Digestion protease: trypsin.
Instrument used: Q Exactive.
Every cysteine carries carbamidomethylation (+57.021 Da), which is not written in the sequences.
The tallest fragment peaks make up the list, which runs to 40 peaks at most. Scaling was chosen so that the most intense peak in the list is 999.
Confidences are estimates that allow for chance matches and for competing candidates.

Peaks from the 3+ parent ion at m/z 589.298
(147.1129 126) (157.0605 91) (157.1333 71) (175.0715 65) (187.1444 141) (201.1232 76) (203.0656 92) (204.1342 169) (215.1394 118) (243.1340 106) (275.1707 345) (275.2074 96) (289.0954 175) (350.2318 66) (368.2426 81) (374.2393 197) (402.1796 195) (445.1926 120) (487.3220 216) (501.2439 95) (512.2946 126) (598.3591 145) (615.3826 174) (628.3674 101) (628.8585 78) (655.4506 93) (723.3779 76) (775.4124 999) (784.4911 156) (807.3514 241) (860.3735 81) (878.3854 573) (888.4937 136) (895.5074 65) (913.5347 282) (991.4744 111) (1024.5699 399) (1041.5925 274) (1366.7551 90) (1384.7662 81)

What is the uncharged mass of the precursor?
A neutral mass of 1764.872 Da follows from (m/z − 1.00728) × 3.

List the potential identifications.
SKEEAFDAICQLVAGK (confidence 99%)

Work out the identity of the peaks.
147.1129 (y1) | 204.1342 (y2) | 275.1707 (y3) | 374.2393 (y4) | 487.3220 (y5) | 615.3826 (y6) | 775.4124 (y7) | 888.4937 (y8) | 807.3514 (b7) | 878.3854 (b8) | 991.4744 (b9) | 598.3591 (y6-NH3) | 860.3735 (b8-H2O) | 289.0954 (CQ internal) | 402.1796 (ICQ internal)

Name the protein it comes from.
Tubulin polymerization-promoting protein family member 3 (TPPP3, Q9BW30), residues 91 to 106.

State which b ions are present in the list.
b7, b8 and b9.

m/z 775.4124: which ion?
m/z 775.4124, ion y7, the last 7 residues (CQLVAGK), charge 1+.

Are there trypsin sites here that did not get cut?
The enzyme failed to cut after K2, giving a count of 1.